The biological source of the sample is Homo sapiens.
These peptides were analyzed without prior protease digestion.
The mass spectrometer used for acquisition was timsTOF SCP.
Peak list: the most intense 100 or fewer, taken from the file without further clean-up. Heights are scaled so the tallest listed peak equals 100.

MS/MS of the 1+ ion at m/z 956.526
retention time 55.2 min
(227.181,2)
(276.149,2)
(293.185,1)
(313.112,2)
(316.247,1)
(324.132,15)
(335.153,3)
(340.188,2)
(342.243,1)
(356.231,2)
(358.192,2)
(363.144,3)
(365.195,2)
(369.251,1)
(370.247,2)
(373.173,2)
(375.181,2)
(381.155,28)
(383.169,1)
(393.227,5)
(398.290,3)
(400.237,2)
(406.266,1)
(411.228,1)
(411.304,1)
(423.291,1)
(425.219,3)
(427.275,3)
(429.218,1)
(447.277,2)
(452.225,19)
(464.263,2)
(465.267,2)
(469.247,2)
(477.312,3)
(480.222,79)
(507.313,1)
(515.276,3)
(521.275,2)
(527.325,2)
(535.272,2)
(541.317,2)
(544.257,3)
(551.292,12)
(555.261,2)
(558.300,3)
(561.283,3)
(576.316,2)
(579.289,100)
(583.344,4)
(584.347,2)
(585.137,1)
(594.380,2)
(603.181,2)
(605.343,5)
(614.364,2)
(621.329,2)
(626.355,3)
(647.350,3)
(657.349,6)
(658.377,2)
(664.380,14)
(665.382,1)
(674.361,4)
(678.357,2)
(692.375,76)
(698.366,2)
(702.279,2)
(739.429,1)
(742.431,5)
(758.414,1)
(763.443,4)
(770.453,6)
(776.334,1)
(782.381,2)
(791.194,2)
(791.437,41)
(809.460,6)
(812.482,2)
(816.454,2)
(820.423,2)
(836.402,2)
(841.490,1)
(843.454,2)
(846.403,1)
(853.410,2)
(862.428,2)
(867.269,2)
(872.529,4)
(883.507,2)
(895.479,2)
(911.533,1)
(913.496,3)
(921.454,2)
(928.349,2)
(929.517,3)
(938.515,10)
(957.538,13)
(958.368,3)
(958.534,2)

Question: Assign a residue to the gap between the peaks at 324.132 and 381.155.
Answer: The observed gap, 57.023, agrees with the residue mass of glycine (G), 57.021.

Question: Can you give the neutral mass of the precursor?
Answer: 955.519 Da, which is the difference m/z − 1.00728 multiplied by 1.

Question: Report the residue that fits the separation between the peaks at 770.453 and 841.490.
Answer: A difference of 71.037 is observed; it matches alanine (A), residue mass 71.037.

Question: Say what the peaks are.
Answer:
y4	477.312
y7	770.453
y8	841.490
b3	324.132
b4	381.155
b5	480.222
b6	579.289
b7	692.375
b8	791.437
b4-18	363.144
b6-18	561.283
b7-18	674.361
a5	452.225
a6	551.292
a7	664.380
a8	763.443
precursor-18	938.515
int(AHGV)	365.195
int(GVVI)	369.251
int(HGVV)	393.227
int(VVIV)	411.304
a7 13C	665.382

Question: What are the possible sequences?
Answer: DAHGVVIVF (prob. 99%)

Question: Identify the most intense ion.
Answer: The annotation at m/z 579.289 is b6, which stands for the first 6 residues (DAHGVV), charge 1+.